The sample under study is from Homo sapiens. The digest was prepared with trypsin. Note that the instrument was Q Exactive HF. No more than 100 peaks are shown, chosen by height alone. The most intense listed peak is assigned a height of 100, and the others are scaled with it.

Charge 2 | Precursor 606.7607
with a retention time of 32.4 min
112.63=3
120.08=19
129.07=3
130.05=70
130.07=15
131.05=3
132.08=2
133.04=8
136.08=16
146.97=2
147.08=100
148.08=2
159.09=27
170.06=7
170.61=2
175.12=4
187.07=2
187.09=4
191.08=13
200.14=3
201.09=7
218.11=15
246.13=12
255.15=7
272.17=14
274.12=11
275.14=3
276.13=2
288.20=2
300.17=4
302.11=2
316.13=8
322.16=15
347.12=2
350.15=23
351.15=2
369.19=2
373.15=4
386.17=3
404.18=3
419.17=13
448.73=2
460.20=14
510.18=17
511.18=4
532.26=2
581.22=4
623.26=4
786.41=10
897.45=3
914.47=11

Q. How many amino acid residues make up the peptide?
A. The peptide is 9 residues long.

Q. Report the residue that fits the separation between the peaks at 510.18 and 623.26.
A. The gap comes to 113.08. The residue that fits is leucine or isoleucine (L/I), residue mass 113.08.

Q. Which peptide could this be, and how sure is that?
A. YWC(cam)LWEGAQ
ID confidence: 99%

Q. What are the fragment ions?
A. 147.08: y1, 218.11: y2, 275.14: y3, 404.18: y4, 350.15: b2, 510.18: b3, 623.26: b4, 129.07: y1-H2O, 130.05: y1-NH3, 201.09: y2-NH3, 386.17: y4-H2O, 322.16: a2, 187.07: int EG, 246.13: int C(cam)L-CO, 272.17: int LW-CO, 274.12: int C(cam)L, 300.17: int LW, 316.13: int WE, 347.12: int WC(cam), 373.15: int WEG, 460.20: int WC(cam)L, 133.04: C(cam) immonium, 136.08: Y immonium, 159.09: W immonium, 131.05: y1-NH3 isotope, 148.08: y1 isotope, 351.15: b2 isotope, 511.18: b3 isotope

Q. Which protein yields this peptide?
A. Polymeric immunoglobulin receptor (PIGR, P01833), residues 383 to 391.

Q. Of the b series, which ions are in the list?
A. b2, b3 and b4.